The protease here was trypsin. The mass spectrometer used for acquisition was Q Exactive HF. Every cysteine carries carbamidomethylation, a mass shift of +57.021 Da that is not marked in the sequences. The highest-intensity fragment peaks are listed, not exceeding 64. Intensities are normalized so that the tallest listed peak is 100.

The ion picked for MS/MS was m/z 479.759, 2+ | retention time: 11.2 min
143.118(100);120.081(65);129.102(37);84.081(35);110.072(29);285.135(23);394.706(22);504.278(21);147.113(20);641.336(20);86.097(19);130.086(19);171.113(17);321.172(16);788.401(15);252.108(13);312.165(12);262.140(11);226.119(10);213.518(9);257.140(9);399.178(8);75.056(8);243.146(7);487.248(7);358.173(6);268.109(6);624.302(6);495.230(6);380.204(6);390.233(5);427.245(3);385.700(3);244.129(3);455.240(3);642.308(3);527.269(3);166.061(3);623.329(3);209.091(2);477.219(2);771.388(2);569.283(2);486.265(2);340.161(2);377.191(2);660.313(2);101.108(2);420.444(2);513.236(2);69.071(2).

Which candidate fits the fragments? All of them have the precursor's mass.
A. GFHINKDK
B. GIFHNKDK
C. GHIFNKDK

Answer: B (GIFHNKDK).

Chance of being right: 0.99
Fragment annotation:
y1 147.113
y2 262.140
y3 390.233
y4 504.278
y5 641.336
y5^2 321.172
y6 788.401
y6^2 394.706
b2 171.113
b4 455.240
b5 569.283
y1-H2O 129.102
y1-NH3 130.086
y2-H2O 244.129
y4-H2O 486.265
y4-NH3 487.248
y5-H2O 623.329
y5-H2O^2 312.165
y6-H2O^2 385.700
a2 143.118
a4 427.245
internal NK 243.146
internal HN 252.108
internal FH-CO 257.140
internal FH 285.135
internal NKD 358.173
internal HNK 380.204
internal FHN 399.178
internal HNKD 495.230
internal FHNK 527.269
imm K-NH3 84.081
imm L/I 86.097
imm K 101.108
imm H 110.072
imm F 120.081